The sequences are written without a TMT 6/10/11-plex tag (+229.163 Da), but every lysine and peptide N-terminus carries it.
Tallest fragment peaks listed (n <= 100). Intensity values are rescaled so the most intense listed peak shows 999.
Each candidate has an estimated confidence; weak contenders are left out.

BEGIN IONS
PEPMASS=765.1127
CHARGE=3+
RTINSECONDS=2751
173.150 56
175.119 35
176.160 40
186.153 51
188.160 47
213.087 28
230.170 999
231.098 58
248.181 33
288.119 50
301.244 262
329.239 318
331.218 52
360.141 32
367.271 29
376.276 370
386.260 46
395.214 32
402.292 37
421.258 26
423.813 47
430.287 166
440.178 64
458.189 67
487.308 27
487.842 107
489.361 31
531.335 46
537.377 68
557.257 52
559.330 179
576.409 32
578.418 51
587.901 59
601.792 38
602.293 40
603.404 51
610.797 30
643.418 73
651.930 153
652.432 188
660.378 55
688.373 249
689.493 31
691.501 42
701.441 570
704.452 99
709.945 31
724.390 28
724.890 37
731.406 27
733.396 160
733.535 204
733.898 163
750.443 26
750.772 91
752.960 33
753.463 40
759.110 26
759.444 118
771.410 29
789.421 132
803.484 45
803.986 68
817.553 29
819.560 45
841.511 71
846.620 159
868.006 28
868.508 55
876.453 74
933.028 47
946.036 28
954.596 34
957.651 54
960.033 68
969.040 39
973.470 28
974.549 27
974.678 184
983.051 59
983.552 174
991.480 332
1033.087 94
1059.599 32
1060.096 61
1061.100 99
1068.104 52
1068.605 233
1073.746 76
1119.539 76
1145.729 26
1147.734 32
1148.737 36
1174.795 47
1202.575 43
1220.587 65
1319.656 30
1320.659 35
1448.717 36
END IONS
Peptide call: VTEETSDQTVQLKK 99%
PTMs: only the fixed ones
Molecular formula: C91[13C]12H176N21[15N]3O33
Monoisotopic mass: 2292.3145 Da
Share of listed intensity explained: 61%
Measured neutral mass: 2292.316 Da
Annotated peaks: 376.28 is y1; 733.54 is y2; 367.27 is y2(2+); 846.62 is y3; 423.81 is y3(2+); 974.68 is y4; 487.84 is y4(2+); 1073.75 is y5; 537.38 is y5(2+); 1174.80 is y6; 587.90 is y6(2+); 651.93 is y7(2+); 752.96 is y9(2+); 803.48 is y10(2+); 868.01 is y11(2+); 983.05 is y13(2+); 329.24 is b1; 430.29 is b2; 559.33 is b3; 688.37 is b4; 789.42 is b5; 876.45 is b6; 991.48 is b7; 1119.54 is b8; 1220.59 is b9; 1319.66 is b10; 957.65 is y4-NH3; 643.42 is y7-NH3(2+); 771.41 is b5-H2O; 973.47 is b7-H2O; 1202.58 is b9-H2O; 301.24 is a1; 402.29 is a2; 531.34 is a3; 660.38 is a4; 759.11 is precursor-H2O(3+); 759.44 is precursor-NH3(3+); 213.09 is internal-TE-H2O; 231.10 is internal-TE; 360.14 is internal-TEE; 230.17 is intact tag; 652.43 is y7(2+) 13C; 753.46 is y9(2+) 13C; 803.99 is y10(2+) 13C; 868.51 is y11(2+) 13C; 1320.66 is b10 13C

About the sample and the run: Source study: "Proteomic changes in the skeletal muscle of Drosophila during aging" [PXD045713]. Source organism: Drosophila melanogaster. The sample: run type: fraction series; strain: w1118; material: thorax (skeletal muscle), male; mixed conditions: age 1 week and 8 weeks; fraction: 15. Protein digestion was performed with trypsin. Mass spectrometer: Orbitrap Fusion. Fragmentation method: HCD.